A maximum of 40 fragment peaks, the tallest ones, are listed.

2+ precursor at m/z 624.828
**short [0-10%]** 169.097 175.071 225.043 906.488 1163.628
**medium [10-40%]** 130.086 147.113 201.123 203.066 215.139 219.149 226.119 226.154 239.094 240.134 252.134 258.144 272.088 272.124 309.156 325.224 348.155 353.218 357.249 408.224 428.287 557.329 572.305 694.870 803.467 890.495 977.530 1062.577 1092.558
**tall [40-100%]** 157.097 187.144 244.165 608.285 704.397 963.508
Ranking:
1. GVDSSVFEALPK - confident
Mods: none | Molecular formula: C56H89N13O19 | Explained intensity: 51% | Cleavages seen: 10 of 11 | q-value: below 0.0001 | Order not shown by the fragments: G1-V2
Fragment matches: y1-NH3 (130.086) | y1 (147.113) | b2 (157.097) | internal SS (175.071) | internal DS (203.066) | y2-H2O (226.154) | y2 (244.165) | b3 (272.124) | internal FEA (348.155) | y3 (357.249) | y4 (428.287) | y5 (557.329) | y6 (704.397) | y7 (803.467) | y8 (890.495) | y9 (977.530) | y10 (1092.558)

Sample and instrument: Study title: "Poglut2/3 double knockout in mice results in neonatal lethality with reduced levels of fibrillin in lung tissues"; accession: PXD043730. The biological source of the sample is Mus musculus. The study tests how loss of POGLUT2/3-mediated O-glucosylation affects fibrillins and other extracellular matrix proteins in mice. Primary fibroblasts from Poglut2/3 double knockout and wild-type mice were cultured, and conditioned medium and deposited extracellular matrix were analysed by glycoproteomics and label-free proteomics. Digested with trypsin. Fragmentation by HCD; spectra measured on Q Exactive.